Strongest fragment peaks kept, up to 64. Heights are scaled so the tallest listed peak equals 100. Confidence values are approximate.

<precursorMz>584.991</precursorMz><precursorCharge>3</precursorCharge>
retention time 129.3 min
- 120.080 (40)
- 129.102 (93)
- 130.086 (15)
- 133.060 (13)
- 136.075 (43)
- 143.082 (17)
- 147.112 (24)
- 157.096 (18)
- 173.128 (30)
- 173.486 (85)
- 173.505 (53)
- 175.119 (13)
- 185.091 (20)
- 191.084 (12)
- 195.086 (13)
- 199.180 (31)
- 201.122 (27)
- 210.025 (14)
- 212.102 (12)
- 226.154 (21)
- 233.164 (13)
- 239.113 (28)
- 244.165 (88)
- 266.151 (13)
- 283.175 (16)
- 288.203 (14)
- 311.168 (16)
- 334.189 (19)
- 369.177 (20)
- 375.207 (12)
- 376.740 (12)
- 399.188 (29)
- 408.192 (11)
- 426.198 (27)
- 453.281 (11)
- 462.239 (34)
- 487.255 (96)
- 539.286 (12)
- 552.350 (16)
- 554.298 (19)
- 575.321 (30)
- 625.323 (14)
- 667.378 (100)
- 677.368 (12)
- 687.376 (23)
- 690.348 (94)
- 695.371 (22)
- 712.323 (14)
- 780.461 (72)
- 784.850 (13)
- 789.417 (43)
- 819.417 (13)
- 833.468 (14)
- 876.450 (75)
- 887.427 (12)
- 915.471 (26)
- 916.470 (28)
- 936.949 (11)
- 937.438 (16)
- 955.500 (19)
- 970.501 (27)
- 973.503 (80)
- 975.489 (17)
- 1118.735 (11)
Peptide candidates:
- LKGPGVDLPSVDLSMPK, probability 0.99
PTMs: none
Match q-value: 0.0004
Taxon: Mus musculus
Peptide ends: one end was not made by the enzyme
Matched peaks:
- 120.080 (40) (n/a)
- 129.102 (93) (y1-H2O+)
- 130.086 (15) (y1-NH3+)
- 133.060 (13) (n/a)
- 136.075 (43) (n/a)
- 143.082 (17) (n/a)
- 147.112 (24) (y1+)
- 157.096 (18) (int. GV)
- 173.128 (30) (int. LS-CO)
- 173.486 (85) (n/a)
- 173.505 (53) (n/a)
- 175.119 (13) (n/a)
- 185.091 (20) (int. PS)
- 191.084 (12) (n/a)
- 195.086 (13) (n/a)
- 199.180 (31) (n/a)
- 201.122 (27) (int. LS)
- 210.025 (14) (n/a)
- 212.102 (12) (int. GPG)
- 226.154 (21) (y2-H2O+)
- 233.164 (13) (n/a)
- 239.113 (28) (n/a)
- 244.165 (88) (y2+)
- 266.151 (13) (n/a)
- 283.175 (16) (int. KGP)
- 288.203 (14) (n/a)
- 311.168 (16) (int. GPGV)
- 334.189 (19) (b7++)
- 369.177 (20) (int. PGVD)
- 375.207 (12) (y3+)
- 376.740 (12) (n/a)
- 399.188 (29) (int. PSVD)
- 408.192 (11) (n/a)
- 426.198 (27) (n/a)
- 453.281 (11) (b5+)
- 462.239 (34) (y4+)
- 487.255 (96) (y9++)
- 539.286 (12) (n/a)
- 552.350 (16) (b6+)
- 554.298 (19) (n/a)
- 575.321 (30) (y5+)
- 625.323 (14) (n/a)
- 667.378 (100) (b7+)
- 677.368 (12) (n/a)
- 687.376 (23) (n/a)
- 690.348 (94) (y6+)
- 695.371 (22) (n/a)
- 712.323 (14) (n/a)
- 780.461 (72) (b8+)
- 784.850 (13) (n/a)
- 789.417 (43) (y7+)
- 819.417 (13) (n/a)
- 833.468 (14) (n/a)
- 876.450 (75) (y8+)
- 887.427 (12) (n/a)
- 915.471 (26) (n/a)
- 916.470 (28) (n/a)
- 936.949 (11) (n/a)
- 937.438 (16) (n/a)
- 955.500 (19) (y9-H2O+)
- 970.501 (27) (n/a)
- 973.503 (80) (y9+)
- 975.489 (17) (n/a)
- 1118.735 (11) (n/a)

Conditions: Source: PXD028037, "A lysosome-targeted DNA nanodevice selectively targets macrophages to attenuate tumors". The sample material stems from Mus musculus. The enzyme used for digestion was trypsin. Acquisition details: instrument Orbitrap Fusion Lumos, fragmentation HCD.